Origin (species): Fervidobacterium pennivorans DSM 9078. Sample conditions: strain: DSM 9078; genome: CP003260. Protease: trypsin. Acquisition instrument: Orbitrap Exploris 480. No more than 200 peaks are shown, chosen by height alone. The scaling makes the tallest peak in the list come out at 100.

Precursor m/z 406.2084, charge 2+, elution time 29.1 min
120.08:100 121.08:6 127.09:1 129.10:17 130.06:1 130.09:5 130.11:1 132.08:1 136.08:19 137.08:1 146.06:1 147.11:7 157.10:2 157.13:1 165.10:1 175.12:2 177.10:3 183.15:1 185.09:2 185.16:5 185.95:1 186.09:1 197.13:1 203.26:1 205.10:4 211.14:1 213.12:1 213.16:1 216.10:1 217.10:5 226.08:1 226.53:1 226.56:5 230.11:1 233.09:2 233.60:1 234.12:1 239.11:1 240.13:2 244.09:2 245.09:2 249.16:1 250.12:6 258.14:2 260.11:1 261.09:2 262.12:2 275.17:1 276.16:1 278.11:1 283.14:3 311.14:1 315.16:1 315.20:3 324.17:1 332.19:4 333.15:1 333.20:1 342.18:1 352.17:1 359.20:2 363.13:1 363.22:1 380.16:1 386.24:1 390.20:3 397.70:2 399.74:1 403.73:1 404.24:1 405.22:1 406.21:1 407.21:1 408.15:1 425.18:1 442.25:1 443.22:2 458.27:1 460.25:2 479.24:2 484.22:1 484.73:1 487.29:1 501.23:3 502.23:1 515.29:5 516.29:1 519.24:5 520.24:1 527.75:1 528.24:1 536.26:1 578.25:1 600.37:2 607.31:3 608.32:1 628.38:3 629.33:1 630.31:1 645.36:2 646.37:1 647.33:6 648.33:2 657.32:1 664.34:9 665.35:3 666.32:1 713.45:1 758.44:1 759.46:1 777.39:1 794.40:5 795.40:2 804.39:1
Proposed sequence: FGFQGQK - 98%
PTMs: none | Calculated monoisotopic mass: 810.4024 Da | Precursor mass error: -0.2 ppm | Matched intensity: 55% | Bonds covered: 6 of 6 | Measured neutral mass: 810.402 Da | Termini: one end was not made by the enzyme | Order not fixed by the main ion series: none
Annotation: y1 147.11, y2 275.17, y3 332.19, y4 460.25, y5 607.31, y6 664.34, b2 205.10, b3 352.17, y1-18 129.10, y1-17 130.09, y2-17 258.14, y3-17 315.16, y4-17 443.22, b5-18 519.24, a2 177.10, a3 324.17, precursor^2 406.21, int(QG) 186.09, int(GFQ) 333.15, immonium F 120.08, immonium F isotope 121.08, y1-18 isotope 130.11, y3 isotope 333.20, b5-18 isotope 520.24, y5 isotope 608.32, y6 isotope 665.35